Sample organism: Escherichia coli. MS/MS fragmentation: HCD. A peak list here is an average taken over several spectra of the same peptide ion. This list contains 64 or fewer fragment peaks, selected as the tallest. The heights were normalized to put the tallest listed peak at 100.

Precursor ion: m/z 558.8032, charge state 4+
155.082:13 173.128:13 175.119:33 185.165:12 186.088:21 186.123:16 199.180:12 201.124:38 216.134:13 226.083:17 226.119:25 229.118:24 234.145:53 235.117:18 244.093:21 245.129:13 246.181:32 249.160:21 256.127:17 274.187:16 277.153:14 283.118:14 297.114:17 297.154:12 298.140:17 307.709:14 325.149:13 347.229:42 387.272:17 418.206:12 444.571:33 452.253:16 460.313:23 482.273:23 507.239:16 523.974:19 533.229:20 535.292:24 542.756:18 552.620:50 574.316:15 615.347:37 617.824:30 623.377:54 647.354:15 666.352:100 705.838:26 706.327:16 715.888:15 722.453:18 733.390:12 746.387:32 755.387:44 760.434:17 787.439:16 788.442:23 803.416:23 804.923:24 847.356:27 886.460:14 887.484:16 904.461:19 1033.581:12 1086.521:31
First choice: PGTIKPHTK(cm)FESEVYILSK 90%
Calculated mass: 2231.1838 Da
Cleavages seen: 7 of 18
Peak identities:
155.082 13 b_2
173.128 13 none
175.119 33 none
185.165 12 none
186.088 21 none
186.123 16 none
199.180 12 none
201.124 38 none
216.134 13 y_2-H2O
226.083 17 none
226.119 25 none
229.118 24 none
234.145 53 y_2
235.117 18 none
244.093 21 none
245.129 13 none
246.181 32 none
249.160 21 b_5(2+)
256.127 17 b_3
274.187 16 none
277.153 14 none
283.118 14 none
297.114 17 none
297.154 12 none
298.140 17 none
307.709 14 none
325.149 13 none
347.229 42 y_3
387.272 17 none
418.206 12 none
444.571 33 none
452.253 16 none
460.313 23 y_4
482.273 23 none
507.239 16 none
523.974 19 none
533.229 20 none
535.292 24 none
542.756 18 none
552.620 50 none
574.316 15 b_10-H2O(2+)
615.347 37 none
617.824 30 none
623.377 54 y_5
647.354 15 none
666.352 100 none
705.838 26 none
706.327 16 none
715.888 15 none
722.453 18 none
733.390 12 none
746.387 32 none
755.387 44 none
760.434 17 none
787.439 16 none
788.442 23 none
803.416 23 none
804.923 24 none
847.356 27 none
886.460 14 none
887.484 16 none
904.461 19 none
1033.581 12 none
1086.521 31 none